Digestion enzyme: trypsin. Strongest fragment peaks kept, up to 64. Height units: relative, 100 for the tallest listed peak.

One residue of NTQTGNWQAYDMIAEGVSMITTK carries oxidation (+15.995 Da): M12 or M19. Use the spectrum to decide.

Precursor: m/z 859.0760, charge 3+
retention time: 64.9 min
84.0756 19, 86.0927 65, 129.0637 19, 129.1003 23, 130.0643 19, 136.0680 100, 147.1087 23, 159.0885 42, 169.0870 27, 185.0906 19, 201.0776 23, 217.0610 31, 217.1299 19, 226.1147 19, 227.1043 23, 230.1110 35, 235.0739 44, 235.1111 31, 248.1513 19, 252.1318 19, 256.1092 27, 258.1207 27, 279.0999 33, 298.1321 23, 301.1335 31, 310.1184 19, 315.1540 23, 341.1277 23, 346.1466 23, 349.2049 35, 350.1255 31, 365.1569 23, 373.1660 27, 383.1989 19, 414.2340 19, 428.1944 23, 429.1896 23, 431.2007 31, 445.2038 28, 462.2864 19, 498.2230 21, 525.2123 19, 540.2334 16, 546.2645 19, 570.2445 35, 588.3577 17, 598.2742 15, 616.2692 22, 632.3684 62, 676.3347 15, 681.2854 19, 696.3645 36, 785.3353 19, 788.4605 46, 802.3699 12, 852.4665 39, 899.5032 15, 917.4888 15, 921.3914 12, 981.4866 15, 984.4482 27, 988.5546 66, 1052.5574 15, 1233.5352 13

M19 carries the modification: NTQTGNWQAYDMIAEGVSM[Oxidation]ITTK. The signal assigned to y6 at 696.3645, y8 at 852.4665 and y10 at 1052.5574 is compatible with M19 and not with M12.

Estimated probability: 99%
Matched peaks: 632.3684 y6-CH4SO; 788.4605 y8-CH4SO; 852.4665 y8; 696.3645 y6; 349.2049 y3; 431.2007 internal-DMIA; 445.2038 b4; 984.4482 b9-NH3; 373.1660 internal-EGVS; 129.1003 y1-H2O; 147.1087 y1; 428.1944 b4-NH3; 429.1896 internal-NWQ; 616.2692 b6; 462.2864 y4; 785.3353 b7-NH3; 248.1513 y2; 598.2742 b6-H2O; 917.4888 y9-CH4SO; 1052.5574 y10; 981.4866 y9; 802.3699 b7